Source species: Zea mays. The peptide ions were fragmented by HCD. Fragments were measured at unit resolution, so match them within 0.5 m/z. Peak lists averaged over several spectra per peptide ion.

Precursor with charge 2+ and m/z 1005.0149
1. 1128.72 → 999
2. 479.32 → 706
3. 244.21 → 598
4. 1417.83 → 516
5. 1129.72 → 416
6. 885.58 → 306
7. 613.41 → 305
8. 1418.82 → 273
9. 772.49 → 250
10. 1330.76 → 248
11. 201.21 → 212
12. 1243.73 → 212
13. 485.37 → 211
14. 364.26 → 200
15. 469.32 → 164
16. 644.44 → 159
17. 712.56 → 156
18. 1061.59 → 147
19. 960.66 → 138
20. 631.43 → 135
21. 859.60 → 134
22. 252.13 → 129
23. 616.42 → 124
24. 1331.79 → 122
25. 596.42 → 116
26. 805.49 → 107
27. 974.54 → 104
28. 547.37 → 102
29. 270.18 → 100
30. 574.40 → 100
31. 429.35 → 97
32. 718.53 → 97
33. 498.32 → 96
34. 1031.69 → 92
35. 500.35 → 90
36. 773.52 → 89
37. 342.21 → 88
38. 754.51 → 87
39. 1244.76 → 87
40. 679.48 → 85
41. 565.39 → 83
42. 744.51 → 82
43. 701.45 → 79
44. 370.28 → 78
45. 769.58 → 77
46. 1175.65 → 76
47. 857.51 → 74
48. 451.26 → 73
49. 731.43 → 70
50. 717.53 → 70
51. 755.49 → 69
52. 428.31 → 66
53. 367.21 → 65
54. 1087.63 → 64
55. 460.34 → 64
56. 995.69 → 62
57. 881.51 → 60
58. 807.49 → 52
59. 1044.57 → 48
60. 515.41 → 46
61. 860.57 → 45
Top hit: SYLDISSDPATFVQGAIPK [0.99]
Modified residues: none; Chemical formula: C91H141N21O30; Calculated monoisotopic mass: 2008.0153 Da; Matched intensity: 61%; Bond coverage: 14 of 18; Stretches of unproven order: S1-L3, A16-I17, P18-K19
Ions assigned:
1. 1128.72 → 999 y11
2. 479.32 → 706 b4
3. 244.21 → 598 y2
4. 1417.83 → 516 y14
5. 1129.72 → 416 y11 M+1
6. 885.58 → 306 ?
7. 613.41 → 305 y6
8. 1418.82 → 273 y14 M+1
9. 772.49 → 250 ?
10. 1330.76 → 248 y13
11. 201.21 → 212 ?
12. 1243.73 → 212 y12
13. 485.37 → 211 y5
14. 364.26 → 200 b3
15. 469.32 → 164 ?
16. 644.44 → 159 ?
17. 712.56 → 156 y7
18. 1061.59 → 147 ?
19. 960.66 → 138 y9
20. 631.43 → 135 ?
21. 859.60 → 134 y8
22. 252.13 → 129 ?
23. 616.42 → 124 ?
24. 1331.79 → 122 y13 M+1
25. 596.42 → 116 y6-17
26. 805.49 → 107 ?
27. 974.54 → 104 ?
28. 547.37 → 102 ?
29. 270.18 → 100 ?
30. 574.40 → 100 b5-18
31. 429.35 → 97 ?
32. 718.53 → 97 ?
33. 498.32 → 96 ?
34. 1031.69 → 92 y10
35. 500.35 → 90 ?
36. 773.52 → 89 ?
37. 342.21 → 88 ?
38. 754.51 → 87 ?
39. 1244.76 → 87 y12 M+1
40. 679.48 → 85 b6
41. 565.39 → 83 ?
42. 744.51 → 82 ?
43. 701.45 → 79 ?
44. 370.28 → 78 ?
45. 769.58 → 77 ?
46. 1175.65 → 76 ?
47. 857.51 → 74 ?
48. 451.26 → 73 a4
49. 731.43 → 70 ?
50. 717.53 → 70 ?
51. 755.49 → 69 ?
52. 428.31 → 66 y4
53. 367.21 → 65 ?
54. 1087.63 → 64 ?
55. 460.34 → 64 ?
56. 995.69 → 62 ?
57. 881.51 → 60 b8
58. 807.49 → 52 ?
59. 1044.57 → 48 ?
60. 515.41 → 46 ?
61. 860.57 → 45 y8 M+1